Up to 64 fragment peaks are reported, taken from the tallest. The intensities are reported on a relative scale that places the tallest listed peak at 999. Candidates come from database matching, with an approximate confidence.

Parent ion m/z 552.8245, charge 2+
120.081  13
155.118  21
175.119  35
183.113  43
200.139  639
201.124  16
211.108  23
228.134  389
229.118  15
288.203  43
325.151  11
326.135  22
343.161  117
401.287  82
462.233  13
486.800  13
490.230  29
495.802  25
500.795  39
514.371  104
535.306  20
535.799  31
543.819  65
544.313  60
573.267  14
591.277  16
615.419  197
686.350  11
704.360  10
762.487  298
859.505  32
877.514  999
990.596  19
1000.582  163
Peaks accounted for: y1 +R = 175.12, y2 +L = 288.20, y3 +L = 401.29, y4 +I = 514.37, y5 +T = 615.42, y6 +F = 762.49, y7 +D = 877.51, y8 +L = 990.60, y8^2 = 495.80, b2 +NL = 228.13, b3 +D = 343.16, b4 +F = 490.23, b5 +T = 591.28, b6 +I = 704.36, y7-H2O = 859.51, y8-H2O^2 = 486.80, b2-NH3 = 211.11, b3-H2O = 325.15, b3-NH3 = 326.14, b5-H2O = 573.27, b6-H2O = 686.35, a2 = 200.14, a4 = 462.23, precursor-H2O^2 = 543.82, precursor-NH3^2 = 544.31, int. LD-CO = 201.12, int. LD = 229.12, Imm-F = 120.08
ID: NLDFTILLR, probability 99%
PTMs: none
Chemical formula: C51H85N13O14
Monoisotopic mass: 1103.6339 Da
Intensity explained: 91%
Bond coverage: 8 of 8
Precursor neutral mass: 1103.634 Da
Residues the ladder does not order: none

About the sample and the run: The sample: run type: standard. Frag. method: HCD. No biological sample was used; the peptides were synthesised.